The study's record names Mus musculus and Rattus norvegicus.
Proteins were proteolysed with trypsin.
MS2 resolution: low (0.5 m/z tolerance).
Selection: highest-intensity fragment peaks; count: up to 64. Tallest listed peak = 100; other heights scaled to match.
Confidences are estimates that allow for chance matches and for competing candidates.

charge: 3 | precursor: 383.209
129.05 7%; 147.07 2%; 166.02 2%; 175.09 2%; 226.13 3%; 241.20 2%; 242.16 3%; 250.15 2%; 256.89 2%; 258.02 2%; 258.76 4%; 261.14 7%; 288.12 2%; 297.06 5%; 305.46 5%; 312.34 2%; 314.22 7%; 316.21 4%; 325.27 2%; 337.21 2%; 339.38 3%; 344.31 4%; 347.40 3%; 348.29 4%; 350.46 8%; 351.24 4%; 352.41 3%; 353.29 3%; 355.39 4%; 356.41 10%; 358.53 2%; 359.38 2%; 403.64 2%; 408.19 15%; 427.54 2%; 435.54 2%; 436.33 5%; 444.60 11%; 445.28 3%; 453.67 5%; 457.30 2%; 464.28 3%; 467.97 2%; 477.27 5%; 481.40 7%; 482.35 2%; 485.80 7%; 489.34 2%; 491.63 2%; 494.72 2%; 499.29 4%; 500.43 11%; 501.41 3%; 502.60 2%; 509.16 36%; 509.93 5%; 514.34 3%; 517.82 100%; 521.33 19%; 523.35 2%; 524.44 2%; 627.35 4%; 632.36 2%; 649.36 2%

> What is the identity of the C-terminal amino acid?
Residue: lysine (K).

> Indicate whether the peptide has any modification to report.
Yep: oxidation on M7.

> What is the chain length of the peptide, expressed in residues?
The peptide has 9 residues.

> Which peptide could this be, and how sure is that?
IKQEQLM[Oxidation]NK (confidence 99%)

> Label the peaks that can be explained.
{"y1": 147.07, "b2": 242.16, "b5 2+": 314.22, "y3": 408.19, "b7 2+ or y7-H2O 2+": 444.60, "b4": 499.29, "y8-H2O 2+ or y8-NH3 2+": 509.16, "y8 2+": 517.82, "y4": 521.33, "b5": 627.35, "y5": 649.36}

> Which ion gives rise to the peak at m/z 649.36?
The signal at m/z 649.36 corresponds to y5, namely the last 5 residues (QLMNK), charge 1+.

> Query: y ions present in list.
y1, y3, y4, y5 and y8.

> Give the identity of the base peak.
That peak, m/z 517.82, is y8 2+: the last 8 residues (KQEQLMNK), charge 2+.